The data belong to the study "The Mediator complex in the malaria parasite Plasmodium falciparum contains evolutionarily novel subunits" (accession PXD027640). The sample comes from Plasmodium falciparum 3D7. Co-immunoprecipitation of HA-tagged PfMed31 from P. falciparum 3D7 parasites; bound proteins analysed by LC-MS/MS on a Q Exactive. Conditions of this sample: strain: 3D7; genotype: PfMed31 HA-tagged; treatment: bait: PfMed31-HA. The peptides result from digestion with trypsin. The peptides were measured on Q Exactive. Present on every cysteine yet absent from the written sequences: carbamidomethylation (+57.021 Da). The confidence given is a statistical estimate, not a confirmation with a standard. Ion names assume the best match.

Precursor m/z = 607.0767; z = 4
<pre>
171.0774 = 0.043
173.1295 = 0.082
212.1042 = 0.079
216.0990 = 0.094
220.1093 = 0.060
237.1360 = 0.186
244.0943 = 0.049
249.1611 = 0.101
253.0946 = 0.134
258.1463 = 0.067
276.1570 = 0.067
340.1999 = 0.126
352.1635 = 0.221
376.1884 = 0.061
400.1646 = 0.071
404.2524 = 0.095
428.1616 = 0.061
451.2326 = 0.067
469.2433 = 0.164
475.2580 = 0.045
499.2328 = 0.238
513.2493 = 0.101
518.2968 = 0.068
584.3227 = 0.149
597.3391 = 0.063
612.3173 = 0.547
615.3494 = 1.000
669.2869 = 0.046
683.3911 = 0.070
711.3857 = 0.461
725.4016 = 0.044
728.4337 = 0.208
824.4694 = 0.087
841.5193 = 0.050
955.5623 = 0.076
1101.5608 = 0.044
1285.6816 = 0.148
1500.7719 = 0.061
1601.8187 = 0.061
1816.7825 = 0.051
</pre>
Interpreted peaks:
- 276.1570: y2
- 404.2524: y3
- 518.2968: y4
- 615.3494: y5
- 728.4337: y6
- 841.5193: y7
- 955.5623: y8
- 1285.6816: y11
- 1500.7719: y13
- 1601.8187: y14
- 237.1360: b2
- 352.1635: b3
- 499.2328: b4
- 612.3173: b5
- 711.3857: b6
- 824.4694: b7
- 258.1463: y2-H2O
- 597.3391: y5-H2O
- 584.3227: a5
- 683.3911: a6
- 212.1042: int PN
- 216.0990: int SQ
- 244.0943: int NE
- 253.0946: int HD
- 340.1999: int PNK
- 376.1884: int DFL
- 400.1646: int HDF
- 469.2433: int PNKE
- 475.2580: int DFLV
- 513.2493: int HDFL
Proposed peptide: VHDFLVLTSQSNENLLPNKEK - high
Modifications: none
Precursor error: +5.3 ppm
Share of listed intensity explained: 89%
Bond coverage: 15 of 20
From protein: High molecular weight rhoptry protein 2 (RhopH2, C0H571)
Position in protein: 170-190